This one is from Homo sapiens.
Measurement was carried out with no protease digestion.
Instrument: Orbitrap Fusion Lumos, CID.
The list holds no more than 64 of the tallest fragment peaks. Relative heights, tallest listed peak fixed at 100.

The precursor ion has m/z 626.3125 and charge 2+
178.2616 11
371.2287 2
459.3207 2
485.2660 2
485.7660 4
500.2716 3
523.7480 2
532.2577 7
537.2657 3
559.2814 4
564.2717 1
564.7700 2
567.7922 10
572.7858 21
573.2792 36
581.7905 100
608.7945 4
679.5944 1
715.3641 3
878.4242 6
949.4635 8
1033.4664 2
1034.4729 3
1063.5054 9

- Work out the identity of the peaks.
  371.2287 b3; 500.2716 b4; 523.7480 b9-NH3++; 532.2577 b9++; 537.2657 y5; 572.7858 b10-H2O++; 573.2792 b10-NH3++; 581.7905 b10++; 715.3641 b6; 878.4242 b7; 949.4635 b8; 1063.5054 b9

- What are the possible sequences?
  KEIENTYANVA
Conf.: 0.99

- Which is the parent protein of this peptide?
  Chloride intracellular channel protein 2 (CLIC2, O15247), residues 233 to 243.

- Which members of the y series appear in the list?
  y5.

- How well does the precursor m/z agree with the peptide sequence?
  -3.1 ppm, based on a calculated m/z of 626.3144.

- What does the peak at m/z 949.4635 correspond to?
  The ion at m/z 949.4635 is b8, corresponding to the first 8 residues (KEIENTYA), charge 1+.